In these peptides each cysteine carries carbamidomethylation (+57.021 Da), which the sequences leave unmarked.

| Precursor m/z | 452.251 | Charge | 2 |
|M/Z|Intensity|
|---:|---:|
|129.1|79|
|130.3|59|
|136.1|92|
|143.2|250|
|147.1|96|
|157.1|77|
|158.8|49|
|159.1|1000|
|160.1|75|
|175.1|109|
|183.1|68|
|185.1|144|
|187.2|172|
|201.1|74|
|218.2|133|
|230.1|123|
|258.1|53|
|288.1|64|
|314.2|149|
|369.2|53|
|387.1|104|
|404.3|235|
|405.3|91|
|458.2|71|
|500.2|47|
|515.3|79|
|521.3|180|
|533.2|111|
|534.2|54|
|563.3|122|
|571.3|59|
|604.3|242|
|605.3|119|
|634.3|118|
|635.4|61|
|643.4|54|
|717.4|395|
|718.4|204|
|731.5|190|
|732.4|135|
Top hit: SVLAEWAK (0.99)
Molecular formula: C42H66N10O12
Theoretical neutral mass: 902.4862 Da
Explained intensity: 40%
Bond coverage: 6 of 7
From protein: Glycosyl transferase, group 1 (Tery_2168, Q113C3)
Protein's organism: Trichodesmium erythraeum
Observed mass: 902.487 Da
Residues the ladder does not order: S1-V2
Peak assignments:
| m/z | ion |
|---|---|
| 129.1 | y(1)-H2O+ |
| 147.1 | y(1)+ |
| 187.2 | b(2)+ |
| 201.1 | y(2)-NH3+ |
| 218.2 | y(2)+ |
| 258.1 | y(4)-H2O++ |
| 387.1 | y(3)-NH3+ |
| 404.3 | y(3)+ |
| 405.3 | y(3)+ iso1 |
| 500.2 | b(5)+ |
| 515.3 | y(4)-H2O+ |
| 533.2 | y(4)+ |
| 604.3 | y(5)+ |
| 605.3 | y(5)+ iso1 |
| 717.4 | y(6)+ |
| 718.4 | y(6)+ iso1 |

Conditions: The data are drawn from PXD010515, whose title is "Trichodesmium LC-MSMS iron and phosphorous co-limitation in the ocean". Sample origin: Trichodesmium erythraeum IMS101. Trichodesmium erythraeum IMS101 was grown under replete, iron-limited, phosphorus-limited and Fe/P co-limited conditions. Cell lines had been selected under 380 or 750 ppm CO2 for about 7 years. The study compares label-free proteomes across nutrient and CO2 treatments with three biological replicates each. Sample conditions: strain: IMS101. The protease used was trypsin. Instrument used: Orbitrap Fusion. Fragment tolerance: 0.5 m/z.